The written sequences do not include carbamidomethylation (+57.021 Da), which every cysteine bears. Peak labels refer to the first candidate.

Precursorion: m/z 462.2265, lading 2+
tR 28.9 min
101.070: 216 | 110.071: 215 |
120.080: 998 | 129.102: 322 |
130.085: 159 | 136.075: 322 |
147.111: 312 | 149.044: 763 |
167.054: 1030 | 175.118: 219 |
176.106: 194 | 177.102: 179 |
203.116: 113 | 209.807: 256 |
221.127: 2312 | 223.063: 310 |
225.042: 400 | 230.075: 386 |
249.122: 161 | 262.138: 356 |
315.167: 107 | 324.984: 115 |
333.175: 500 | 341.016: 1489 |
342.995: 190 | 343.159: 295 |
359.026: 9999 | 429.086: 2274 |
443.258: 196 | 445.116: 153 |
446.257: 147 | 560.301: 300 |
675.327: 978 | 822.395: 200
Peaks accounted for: 147.111: y1, 262.138: y2, 333.175: y3, 446.257: y4, 560.301: y5, 675.327: y6, 822.395: y7, 249.122: b2, 129.102: y1-H2O, 130.085: y1-NH3, 315.167: y3-H2O, 221.127: a2, 343.159: int DNL, 120.080: F immonium
Possible identities:
  TFDNLADK	secure
Monoisotopic mass: 922.4396 Da
Mass error: -1.3 ppm
Explained intensity: 27%
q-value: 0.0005
Neutral mass: 922.438 Da
Order not fixed by the main ion series: none

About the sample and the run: Digestion: trypsin. Acquired on Q Exactive HF-X.